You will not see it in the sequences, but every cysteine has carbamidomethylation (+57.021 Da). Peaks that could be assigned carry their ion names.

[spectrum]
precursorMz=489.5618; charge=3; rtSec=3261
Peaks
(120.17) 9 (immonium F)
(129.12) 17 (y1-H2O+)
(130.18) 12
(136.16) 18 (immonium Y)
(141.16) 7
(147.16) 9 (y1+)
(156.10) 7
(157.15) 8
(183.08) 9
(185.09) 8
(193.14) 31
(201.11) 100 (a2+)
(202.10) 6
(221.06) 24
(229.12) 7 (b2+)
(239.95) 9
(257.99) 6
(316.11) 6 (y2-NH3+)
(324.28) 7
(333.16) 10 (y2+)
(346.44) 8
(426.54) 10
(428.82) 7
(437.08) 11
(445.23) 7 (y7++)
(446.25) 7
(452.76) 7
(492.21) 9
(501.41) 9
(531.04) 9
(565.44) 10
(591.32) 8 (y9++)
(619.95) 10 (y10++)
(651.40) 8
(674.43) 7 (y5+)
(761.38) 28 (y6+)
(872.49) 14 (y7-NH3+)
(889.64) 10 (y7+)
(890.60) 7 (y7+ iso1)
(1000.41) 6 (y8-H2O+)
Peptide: DIGYEQSGFHWK [near certain]
PTMs: none | Mass error: +0.6 ppm | Explained intensity: 55% | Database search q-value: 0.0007 | From protein: S-adenosylmethionine synthase (metK, A9W731) | Protein positions: 80-91

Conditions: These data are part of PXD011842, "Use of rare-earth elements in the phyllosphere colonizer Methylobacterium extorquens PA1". Organism: Methylorubrum extorquens PA1. Proteins were cut into peptides with trypsin. Peptides were fragmented with HCD and the spectra were recorded on Orbitrap Fusion. Fragment masses are of low resolution, good to about 0.5 m/z.